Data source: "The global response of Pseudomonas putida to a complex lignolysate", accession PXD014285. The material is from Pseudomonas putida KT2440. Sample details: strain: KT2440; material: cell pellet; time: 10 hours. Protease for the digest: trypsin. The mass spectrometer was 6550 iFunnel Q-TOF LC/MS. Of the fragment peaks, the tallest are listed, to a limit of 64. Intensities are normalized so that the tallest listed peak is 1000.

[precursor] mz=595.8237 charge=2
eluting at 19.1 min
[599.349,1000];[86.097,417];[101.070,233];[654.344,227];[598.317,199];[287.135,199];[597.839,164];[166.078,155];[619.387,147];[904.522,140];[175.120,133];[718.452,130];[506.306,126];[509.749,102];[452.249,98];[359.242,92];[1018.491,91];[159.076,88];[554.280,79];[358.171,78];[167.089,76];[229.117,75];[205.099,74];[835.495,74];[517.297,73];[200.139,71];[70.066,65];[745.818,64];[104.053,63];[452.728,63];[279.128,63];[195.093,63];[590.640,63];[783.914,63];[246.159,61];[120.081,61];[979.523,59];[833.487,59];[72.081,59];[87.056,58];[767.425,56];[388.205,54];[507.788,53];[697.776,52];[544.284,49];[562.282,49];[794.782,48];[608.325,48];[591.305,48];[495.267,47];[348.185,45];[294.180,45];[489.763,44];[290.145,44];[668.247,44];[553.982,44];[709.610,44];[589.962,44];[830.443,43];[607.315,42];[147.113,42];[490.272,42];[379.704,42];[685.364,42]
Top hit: TGQADVIFLAR
Confidence: confident, 99%
Competing matches: none found
Mods: none
Formula: C53H87N15O16
Calculated mass: 1189.6455 Da
Error: -10.6 ppm
Intensity explained: 34%
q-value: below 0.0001
From protein: Xenobiotic reductase (PP_1478, Q88MU0)
Precursor neutral mass: 1189.633 Da
Order not shown by the fragments: T1-G2
Fragment matches:
[599.349,1000] none;[86.097,417] imm. L/I;[101.070,233] imm. Q;[654.344,227] none;[598.317,199] none;[287.135,199] b3;[597.839,164] none;[166.078,155] none;[619.387,147] y5;[904.522,140] y8;[175.120,133] y1;[718.452,130] y6;[506.306,126] y4;[509.749,102] none;[452.249,98] none;[359.242,92] y3;[1018.491,91] none;[159.076,88] b2;[554.280,79] none;[358.171,78] b4;[167.089,76] none;[229.117,75] none;[205.099,74] none;[835.495,74] none;[517.297,73] none;[200.139,71] none;[70.066,65] none;[745.818,64] none;[104.053,63] none;[452.728,63] none;[279.128,63] none;[195.093,63] none;[590.640,63] none;[783.914,63] none;[246.159,61] y2;[120.081,61] imm. F;[979.523,59] none;[833.487,59] y7;[72.081,59] imm. V;[87.056,58] none;[767.425,56] none;[388.205,54] none;[507.788,53] y9-H2O^2;[697.776,52] none;[544.284,49] none;[562.282,49] none;[794.782,48] none;[608.325,48] none;[591.305,48] none;[495.267,47] none;[348.185,45] none;[294.180,45] none;[489.763,44] none;[290.145,44] none;[668.247,44] none;[553.982,44] none;[709.610,44] none;[589.962,44] none;[830.443,43] none;[607.315,42] none;[147.113,42] none;[490.272,42] none;[379.704,42] none;[685.364,42] b7